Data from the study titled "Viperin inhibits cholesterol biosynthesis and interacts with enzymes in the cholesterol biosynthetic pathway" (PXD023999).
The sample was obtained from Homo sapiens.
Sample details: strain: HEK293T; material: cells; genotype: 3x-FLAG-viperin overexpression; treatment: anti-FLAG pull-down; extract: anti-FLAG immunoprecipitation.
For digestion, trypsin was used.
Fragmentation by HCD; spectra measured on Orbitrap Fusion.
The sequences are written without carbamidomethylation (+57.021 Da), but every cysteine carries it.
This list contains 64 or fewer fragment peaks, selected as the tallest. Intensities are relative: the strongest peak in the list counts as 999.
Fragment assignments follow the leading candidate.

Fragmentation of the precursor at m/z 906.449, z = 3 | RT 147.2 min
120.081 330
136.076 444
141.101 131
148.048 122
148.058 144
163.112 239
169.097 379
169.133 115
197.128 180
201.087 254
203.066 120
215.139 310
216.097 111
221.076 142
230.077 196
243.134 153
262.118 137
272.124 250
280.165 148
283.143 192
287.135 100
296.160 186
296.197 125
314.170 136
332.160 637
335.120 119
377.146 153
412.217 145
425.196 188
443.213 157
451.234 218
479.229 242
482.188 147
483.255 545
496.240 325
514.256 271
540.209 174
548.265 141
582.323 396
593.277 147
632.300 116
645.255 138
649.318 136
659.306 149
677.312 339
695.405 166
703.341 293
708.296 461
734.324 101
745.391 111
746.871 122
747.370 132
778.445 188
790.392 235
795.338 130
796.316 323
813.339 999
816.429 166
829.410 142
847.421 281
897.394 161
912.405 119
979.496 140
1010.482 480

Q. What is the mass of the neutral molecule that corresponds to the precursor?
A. First m/z − 1.00728, then × 3: 2716.325 Da.

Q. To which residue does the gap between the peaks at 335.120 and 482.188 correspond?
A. The spacing of 147.068 matches phenylalanine (F), whose residue mass is 147.068.

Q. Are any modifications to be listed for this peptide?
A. The answer is no.

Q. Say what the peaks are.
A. y2 +DS = 221.076, y3 +N = 335.120, y4 +F = 482.188, y5 +Y = 645.255, y7 +PA = 813.339, y8 +V = 912.405, b2 +EI = 243.134, b3 +A = 314.170, b4 +E = 443.213, b5 +A = 514.256, b6 +Y = 677.312, b7 +L = 790.392, b8 +G = 847.421, b9 +Y = 1010.482, y2-H2O = 203.066, y7-H2O = 795.338, y7-NH3 = 796.316, b3-H2O = 296.160, b4-H2O = 425.196, b5-H2O = 496.240, b6-H2O = 659.306, b8-H2O = 829.410, a2 = 215.139, a6 = 649.318, PA-CO internal = 141.101, PA internal = 169.097, PV-CO internal = 169.133, PV internal = 197.128, AE internal = 201.087, TN internal = 216.097, ND internal = 230.077, FN internal = 262.118, AEA internal = 272.124, TNA internal = 287.135, PAY internal = 332.160, FND internal = 377.146, PVTN internal = 412.217, PAYF internal = 479.229, PVTNA internal = 483.255, YFND internal = 540.209, PVTNAV internal = 582.323, PAYFND internal = 708.296, imm(F) = 120.081, imm(Y) = 136.076

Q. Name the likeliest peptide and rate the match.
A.
  EIAEAYLGYPVTNAVITVPAYFNDS, 99%

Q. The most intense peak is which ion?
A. The peak at m/z 813.339 is assigned to y7, which represents the last 7 residues (PAYFNDS), charge 1+.

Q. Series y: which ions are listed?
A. y2, y3, y4, y5, y7 and y8.

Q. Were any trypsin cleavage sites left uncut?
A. None present.

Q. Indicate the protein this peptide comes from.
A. Heat shock 70 kDa protein 1A (HSPA1A, P0DMV8), residues 129 to 153.